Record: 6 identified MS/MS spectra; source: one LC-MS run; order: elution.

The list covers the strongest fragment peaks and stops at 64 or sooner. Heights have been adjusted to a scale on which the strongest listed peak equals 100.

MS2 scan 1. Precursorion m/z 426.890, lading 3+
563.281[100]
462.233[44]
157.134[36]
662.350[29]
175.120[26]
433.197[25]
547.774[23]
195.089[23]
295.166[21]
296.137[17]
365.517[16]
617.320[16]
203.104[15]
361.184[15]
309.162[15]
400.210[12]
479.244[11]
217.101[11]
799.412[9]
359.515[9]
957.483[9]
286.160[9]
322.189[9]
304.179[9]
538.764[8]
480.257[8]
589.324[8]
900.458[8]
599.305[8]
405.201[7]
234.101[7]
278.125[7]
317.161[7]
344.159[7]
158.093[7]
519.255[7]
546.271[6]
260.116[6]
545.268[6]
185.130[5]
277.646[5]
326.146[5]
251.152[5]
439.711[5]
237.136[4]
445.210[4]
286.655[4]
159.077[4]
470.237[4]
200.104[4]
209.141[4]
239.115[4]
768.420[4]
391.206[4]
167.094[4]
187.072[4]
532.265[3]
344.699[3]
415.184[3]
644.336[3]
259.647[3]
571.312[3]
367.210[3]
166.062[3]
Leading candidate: ALHGTHVTTGER, secure, 99%
Annotated peaks: y1 = 175.120, y3 = 361.184, y4 = 462.233, y5 = 563.281, y6 = 662.350, y7 = 799.412, y7 2+ = 400.210, y8 = 900.458, y9 = 957.483, y9 2+ = 479.244, y10 2+ = 547.774, y10 3+ = 365.517, b2 = 185.130, b3 = 322.189, b5 = 480.257, b6 = 617.320, b6 2+ = 309.162, y1-NH3 = 158.093, y3-NH3 = 344.159, y4-NH3 = 445.210, y5-H2O = 545.268, y6-H2O = 644.336, y7-H2O 2+ = 391.206, y9-H2O 2+ = 470.237, y10-H2O 2+ = 538.764, b3-H2O = 304.179, b6-H2O = 599.305, a2 = 157.134, a6 = 589.324, GT internal = 159.077, HG-CO internal = 167.094, GE internal = 187.072, HG internal = 195.089, TT internal = 203.104, HV-CO internal = 209.141, HV internal = 237.136, TH internal = 239.115, LH internal = 251.152, HGT-H2O internal = 278.125, HGT internal = 296.137, HGTH internal = 433.197

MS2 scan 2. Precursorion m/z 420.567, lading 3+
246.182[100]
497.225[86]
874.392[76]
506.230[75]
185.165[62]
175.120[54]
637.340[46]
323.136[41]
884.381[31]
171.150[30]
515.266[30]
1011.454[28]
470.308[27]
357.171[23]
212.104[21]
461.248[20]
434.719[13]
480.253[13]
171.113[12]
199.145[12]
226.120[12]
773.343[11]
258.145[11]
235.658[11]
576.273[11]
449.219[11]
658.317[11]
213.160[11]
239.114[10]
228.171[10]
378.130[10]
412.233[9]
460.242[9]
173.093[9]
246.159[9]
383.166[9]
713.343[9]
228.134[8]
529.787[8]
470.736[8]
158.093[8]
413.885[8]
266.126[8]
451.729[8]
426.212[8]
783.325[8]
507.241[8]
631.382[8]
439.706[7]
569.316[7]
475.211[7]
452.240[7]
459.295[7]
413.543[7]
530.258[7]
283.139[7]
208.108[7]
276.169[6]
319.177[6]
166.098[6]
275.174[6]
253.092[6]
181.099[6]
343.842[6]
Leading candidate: LVQPNAPQHQK, probable, 90%
Annotated peaks: y2 = 275.174, y3 = 412.233, y5 = 637.340, y5 2+ = 319.177, y8 2+ = 460.242, b2 = 213.160, y2-NH3 = 258.145, y8-NH3 2+ = 451.729, a2 = 185.165

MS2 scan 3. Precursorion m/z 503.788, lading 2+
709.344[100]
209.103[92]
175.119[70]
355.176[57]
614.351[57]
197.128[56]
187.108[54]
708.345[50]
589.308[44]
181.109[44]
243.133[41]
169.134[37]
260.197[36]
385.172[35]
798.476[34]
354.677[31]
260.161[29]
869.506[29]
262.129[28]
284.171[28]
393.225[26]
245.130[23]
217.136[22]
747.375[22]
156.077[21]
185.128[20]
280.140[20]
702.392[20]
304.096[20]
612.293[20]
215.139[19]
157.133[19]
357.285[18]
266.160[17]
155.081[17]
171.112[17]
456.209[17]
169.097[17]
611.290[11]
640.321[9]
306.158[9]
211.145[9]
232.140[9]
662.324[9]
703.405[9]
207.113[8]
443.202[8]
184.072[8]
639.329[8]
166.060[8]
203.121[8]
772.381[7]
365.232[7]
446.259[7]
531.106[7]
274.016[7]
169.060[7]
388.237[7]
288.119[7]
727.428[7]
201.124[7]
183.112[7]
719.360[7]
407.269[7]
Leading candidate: HAALPAGELK, secure, 99%
Annotated peaks: y2 = 260.197, y4 = 446.259, y6 = 614.351, y7 = 727.428, y8 = 798.476, y9 = 869.506, b2 = 209.103, b3 = 280.140, b4 = 393.225, b8 = 747.375, b3-H2O = 262.129, a2 = 181.109, a4 = 365.232

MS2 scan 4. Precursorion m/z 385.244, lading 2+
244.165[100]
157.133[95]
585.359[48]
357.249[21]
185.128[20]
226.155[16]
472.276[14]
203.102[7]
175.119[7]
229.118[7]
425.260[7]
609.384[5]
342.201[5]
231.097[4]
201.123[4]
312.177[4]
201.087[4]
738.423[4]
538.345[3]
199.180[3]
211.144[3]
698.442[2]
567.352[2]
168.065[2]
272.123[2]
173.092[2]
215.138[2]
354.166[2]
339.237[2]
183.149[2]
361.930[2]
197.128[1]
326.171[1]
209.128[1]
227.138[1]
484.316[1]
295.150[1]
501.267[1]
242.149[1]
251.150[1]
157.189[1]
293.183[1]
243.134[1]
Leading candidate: AILDLPK, secure, 99%
Annotated peaks: y2 = 244.165, y3 = 357.249, y4 = 472.276, y5 = 585.359, y5 2+ = 293.183, y6 = 698.442, b2 = 185.128, y2-H2O = 226.155, y2-NH3 = 227.138, y3-H2O = 339.237, y5-H2O = 567.352, a2 = 157.133, LP-CO internal = 183.149, LD-CO internal = 201.123, LP internal = 211.144, LD internal = 229.118, DLP internal = 326.171, ILD internal = 342.201

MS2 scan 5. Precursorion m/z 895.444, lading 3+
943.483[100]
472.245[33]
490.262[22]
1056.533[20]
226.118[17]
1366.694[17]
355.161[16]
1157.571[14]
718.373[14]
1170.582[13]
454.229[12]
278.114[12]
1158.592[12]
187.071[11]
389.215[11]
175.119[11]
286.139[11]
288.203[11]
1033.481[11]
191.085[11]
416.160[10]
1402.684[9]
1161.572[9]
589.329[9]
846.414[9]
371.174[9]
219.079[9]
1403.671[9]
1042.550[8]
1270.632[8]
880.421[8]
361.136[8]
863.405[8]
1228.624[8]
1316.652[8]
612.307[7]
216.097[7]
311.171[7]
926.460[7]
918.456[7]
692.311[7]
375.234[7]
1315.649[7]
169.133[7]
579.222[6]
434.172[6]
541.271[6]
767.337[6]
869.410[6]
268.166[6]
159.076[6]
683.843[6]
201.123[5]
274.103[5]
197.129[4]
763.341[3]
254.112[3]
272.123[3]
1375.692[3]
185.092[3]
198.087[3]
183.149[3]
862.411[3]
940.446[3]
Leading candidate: SMNTYLGISTTLSSADVPQEVTGNAK, secure, 99%
Annotated peaks: y4 = 389.215, y5 = 490.262, y6 = 589.329, y7 = 718.373, y9 = 943.483, y9 2+ = 472.245, y10 = 1042.550, y11 = 1157.571, y12 = 1228.624, y13 = 1315.649, y14 = 1402.684, b2 = 219.079, b4 = 434.172, b7 = 767.337, b8 = 880.421, y2-NH3 = 201.123, y9-NH3 = 926.460, b4-H2O = 416.160, b5-H2O = 579.222, b6-H2O = 692.311, b8-H2O = 862.411, b8-NH3 = 863.405, a2 = 191.085, SA internal = 159.076, VP-CO internal = 169.133, AD internal = 187.071, VP internal = 197.129, NT-H2O internal = 198.087, NT internal = 216.097, PQ internal = 226.118, SAD internal = 274.103, ADV internal = 286.139, PQE internal = 355.161, SSAD internal = 361.136, VPQE internal = 454.229, y13 isotope = 1316.652
Further peaks fit a co-eluting peptide: GGYFPVNPIDEAQDLR (2+), giving y1 = 175.119, b3 = 278.114, y2 = 288.203, y9 = 1056.533, y10 = 1170.582, y12 = 1366.694

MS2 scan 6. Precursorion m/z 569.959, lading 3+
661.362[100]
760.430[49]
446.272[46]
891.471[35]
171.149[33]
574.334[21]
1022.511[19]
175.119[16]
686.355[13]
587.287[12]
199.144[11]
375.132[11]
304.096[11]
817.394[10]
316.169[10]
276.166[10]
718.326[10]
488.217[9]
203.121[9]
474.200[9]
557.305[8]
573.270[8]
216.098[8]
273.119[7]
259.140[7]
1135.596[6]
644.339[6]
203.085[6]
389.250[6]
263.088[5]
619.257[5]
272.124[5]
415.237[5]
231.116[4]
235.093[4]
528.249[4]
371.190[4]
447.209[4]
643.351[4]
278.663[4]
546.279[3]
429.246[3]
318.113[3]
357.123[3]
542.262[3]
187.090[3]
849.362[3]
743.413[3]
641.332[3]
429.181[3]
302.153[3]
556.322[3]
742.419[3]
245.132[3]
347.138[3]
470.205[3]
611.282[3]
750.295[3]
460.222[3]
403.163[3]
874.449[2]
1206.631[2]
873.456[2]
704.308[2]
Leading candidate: VVGDMALMMVSQGLTR, secure, 99%
Annotated peaks: y1 = 175.119, y2 = 276.166, y3 = 389.250, y4 = 446.272, y5 = 574.334, y6 = 661.362, y7 = 760.430, y8 = 891.471, y9 = 1022.511, y10 = 1135.596, y11 = 1206.631, b2 = 199.144, b4 = 371.190, b6 = 573.270, b7 = 686.355, b8 = 817.394, y2-NH3 = 259.140, y4-NH3 = 429.246, y5-H2O = 556.322, y5-NH3 = 557.305, y5-H2O 2+ = 278.663, y6-H2O = 643.351, y6-NH3 = 644.339, y7-H2O = 742.419, y8-H2O = 873.456, y8-NH3 = 874.449, a2 = 171.149, MA internal = 203.085, MV-CO internal = 203.121, SQ internal = 216.098, MV internal = 231.116, MM-CO internal = 235.093, LM internal = 245.132, MM internal = 263.088, VGD internal = 272.124, SQG internal = 273.119, GDM internal = 304.096, MAL internal = 316.169, DMA internal = 318.113, GDMA internal = 375.132, VGDM internal = 403.163, MALM internal = 447.209

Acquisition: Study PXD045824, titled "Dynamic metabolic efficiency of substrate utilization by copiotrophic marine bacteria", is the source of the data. The study covers Alteromonas macleodii and Ruegeria pomeroyi DSS-3. Sample details: strain: DSS-3; material: cells; medium: acetate. Digestion protease: trypsin. Measured on Orbitrap Fusion.